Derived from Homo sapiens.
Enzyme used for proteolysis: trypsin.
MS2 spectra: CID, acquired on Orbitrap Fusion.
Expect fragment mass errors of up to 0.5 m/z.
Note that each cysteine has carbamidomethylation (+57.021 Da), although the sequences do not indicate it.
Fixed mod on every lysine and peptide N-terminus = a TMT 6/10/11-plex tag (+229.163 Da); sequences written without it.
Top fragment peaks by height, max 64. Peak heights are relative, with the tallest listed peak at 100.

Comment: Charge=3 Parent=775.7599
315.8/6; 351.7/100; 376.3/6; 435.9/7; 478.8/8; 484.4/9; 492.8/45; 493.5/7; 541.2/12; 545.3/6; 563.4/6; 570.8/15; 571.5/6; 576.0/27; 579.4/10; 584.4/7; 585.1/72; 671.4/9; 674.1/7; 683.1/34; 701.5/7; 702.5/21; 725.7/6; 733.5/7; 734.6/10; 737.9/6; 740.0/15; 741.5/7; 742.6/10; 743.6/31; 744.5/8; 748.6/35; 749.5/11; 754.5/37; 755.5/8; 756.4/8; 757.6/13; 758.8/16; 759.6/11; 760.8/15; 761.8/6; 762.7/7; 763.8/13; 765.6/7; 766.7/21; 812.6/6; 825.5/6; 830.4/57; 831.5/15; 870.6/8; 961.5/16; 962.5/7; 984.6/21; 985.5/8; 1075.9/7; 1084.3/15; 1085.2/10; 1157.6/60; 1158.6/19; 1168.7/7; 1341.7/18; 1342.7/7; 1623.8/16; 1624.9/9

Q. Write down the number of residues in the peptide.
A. A total of 18 residues.

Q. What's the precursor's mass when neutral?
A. 2324.258 Da, found by subtracting 1.00728 from the m/z and multiplying the difference by 3.

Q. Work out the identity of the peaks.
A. 563.4 = y5, 733.5 = y7, 830.4 = y8, 961.5 = y9, 1157.6 = y11, 579.4 = y11^2, 1341.7 = y13, 671.4 = y13^2, 763.8 = y15^2, 1623.8 = y16, 702.5 = b2, 351.7 = b2^2, 870.6 = b4, 435.9 = b4^2, 984.6 = b5, 492.8 = b5^2, 541.2 = b6^2, 1168.7 = b7, 585.1 = b7^2, 683.1 = b9^2, 748.6 = b10^2, 825.5 = b12^2, 545.3 = y5-H2O, 674.1 = b9-H2O^2, 570.8 = y11-NH3^2 or y11-H2O^2, 831.5 = y8 iso1, 962.5 = y9 iso1, 985.5 = b5 iso1, 1158.6 = y11 iso1, 1342.7 = y13 iso1, 1624.9 = y16 iso1

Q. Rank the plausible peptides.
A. KDPANPSPVMPGIATSER [99%]

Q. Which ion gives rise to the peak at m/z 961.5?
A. m/z 961.5 is due to y9, that is, the last 9 residues (MPGIATSER), charge 1+.

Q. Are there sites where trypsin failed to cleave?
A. Missed after K1; count 1.

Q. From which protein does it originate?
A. Ubiquitin carboxyl-terminal hydrolase 54 (USP54, Q70EL1), residues 1030 to 1047.

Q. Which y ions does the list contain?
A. y5, y7, y8, y9, y11, y13, y15 and y16.